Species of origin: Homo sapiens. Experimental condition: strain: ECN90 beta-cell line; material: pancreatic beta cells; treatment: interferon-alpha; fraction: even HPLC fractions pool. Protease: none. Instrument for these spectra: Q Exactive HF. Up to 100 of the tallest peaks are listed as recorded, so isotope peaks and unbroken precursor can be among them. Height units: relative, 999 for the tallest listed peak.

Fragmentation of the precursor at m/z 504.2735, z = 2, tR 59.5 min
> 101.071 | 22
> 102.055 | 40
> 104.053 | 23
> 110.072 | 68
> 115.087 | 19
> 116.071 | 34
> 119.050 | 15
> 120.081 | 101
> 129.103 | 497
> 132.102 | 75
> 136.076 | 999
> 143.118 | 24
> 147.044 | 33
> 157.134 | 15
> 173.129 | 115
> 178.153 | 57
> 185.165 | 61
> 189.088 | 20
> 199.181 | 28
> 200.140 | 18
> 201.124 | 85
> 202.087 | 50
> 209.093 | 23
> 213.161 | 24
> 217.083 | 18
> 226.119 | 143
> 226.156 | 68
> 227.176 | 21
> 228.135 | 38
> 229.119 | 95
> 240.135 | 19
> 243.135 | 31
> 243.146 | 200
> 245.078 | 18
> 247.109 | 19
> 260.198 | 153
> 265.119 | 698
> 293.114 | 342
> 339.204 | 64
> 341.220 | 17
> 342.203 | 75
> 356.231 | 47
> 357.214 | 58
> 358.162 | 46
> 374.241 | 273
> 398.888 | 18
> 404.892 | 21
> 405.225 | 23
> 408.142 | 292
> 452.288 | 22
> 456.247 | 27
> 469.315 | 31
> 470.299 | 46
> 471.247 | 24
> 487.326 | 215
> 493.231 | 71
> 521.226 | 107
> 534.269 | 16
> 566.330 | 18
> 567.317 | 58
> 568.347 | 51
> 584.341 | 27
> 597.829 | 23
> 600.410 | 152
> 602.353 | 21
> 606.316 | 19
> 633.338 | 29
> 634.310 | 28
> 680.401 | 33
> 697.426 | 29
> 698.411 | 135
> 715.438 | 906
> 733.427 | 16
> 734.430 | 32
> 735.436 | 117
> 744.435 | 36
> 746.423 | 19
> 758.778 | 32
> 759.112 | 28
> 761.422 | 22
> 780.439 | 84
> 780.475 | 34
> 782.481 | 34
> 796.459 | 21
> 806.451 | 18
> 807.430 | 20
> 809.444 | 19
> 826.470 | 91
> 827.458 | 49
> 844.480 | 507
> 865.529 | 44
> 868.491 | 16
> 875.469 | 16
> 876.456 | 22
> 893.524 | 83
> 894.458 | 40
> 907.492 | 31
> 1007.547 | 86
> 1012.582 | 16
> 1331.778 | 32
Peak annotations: 132.102 (y1 +I), 260.198 (y2 +K), 374.241 (y3 +N), 487.326 (y4 +I), 600.410 (y5 +L), 715.438 (y6 +D), 844.480 (y7 +E), 293.114 (b2 +YE), 408.142 (b3 +D), 521.226 (b4 +L), 634.310 (b5 +I), 876.456 (b7 +NK), 356.231 (y3-H2O), 357.214 (y3-NH3), 469.315 (y4-H2O), 470.299 (y4-NH3), 697.426 (y6-H2O), 698.411 (y6-NH3), 826.470 (y7-H2O), 827.458 (y7-NH3), 265.119 (a2), 493.231 (a4), 606.316 (a5), 1007.547 (prec), 199.181 (int(LI-CO)), 200.140 (int(IN-CO)), 201.124 (int(DL-CO)), 217.083 (int(ED-CO)), 227.176 (int(LI)), 228.135 (int(IN)), 229.119 (int(DL)), 243.146 (int(NK)), 245.078 (int(ED)), 341.220 (int(LIN)), 342.203 (int(DLI)), 358.162 (int(EDL)), 456.247 (int(DLIN)), 471.247 (int(EDLI)), 102.055 (imm. E), 136.076 (imm. Y)
Likeliest peptide: YEDLINKI, near certain
Modifications: none | Calculated mass: 1006.5335 Da | Error: -1.1 ppm | Share of listed intensity explained: 69% | Backbone bonds with an ion: 7 of 7 | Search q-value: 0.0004 | From protein: DNA (cytosine-5)-methyltransferase 1 (DNMT1, P26358) | Residues: 524-531 | Species: Homo sapiens | Observed mass: 1006.532 Da | Residues the ladder does not order: none